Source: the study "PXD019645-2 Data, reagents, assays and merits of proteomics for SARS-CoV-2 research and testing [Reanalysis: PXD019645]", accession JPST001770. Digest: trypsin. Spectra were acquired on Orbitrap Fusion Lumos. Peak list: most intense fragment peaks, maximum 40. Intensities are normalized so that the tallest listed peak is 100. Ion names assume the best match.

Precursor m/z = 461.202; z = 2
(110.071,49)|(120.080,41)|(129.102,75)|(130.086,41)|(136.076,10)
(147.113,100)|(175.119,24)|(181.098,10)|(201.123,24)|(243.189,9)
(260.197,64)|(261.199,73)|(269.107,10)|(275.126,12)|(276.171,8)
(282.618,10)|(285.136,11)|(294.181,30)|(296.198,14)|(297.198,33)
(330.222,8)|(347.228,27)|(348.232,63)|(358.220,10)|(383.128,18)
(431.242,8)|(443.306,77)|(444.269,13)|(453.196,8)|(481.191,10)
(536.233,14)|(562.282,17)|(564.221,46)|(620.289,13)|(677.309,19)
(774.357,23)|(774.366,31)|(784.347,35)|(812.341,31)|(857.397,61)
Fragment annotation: 110.071 imm H; 120.080 imm F; 129.102 y1-18; 130.086 y1-17; 147.113 y1; 181.098 b2-64; 276.171 y2-18; 294.181 y2; 431.242 y3; 562.282 y4; 564.221 b5-64; 677.309 y5; 774.357 y6
Ranking:
1. M[Oxidation]PDMHFK	99%
Modifications: oxidation on M1 | Precursor neutral mass: 920.389 Da | Residues whose order the peaks leave open: none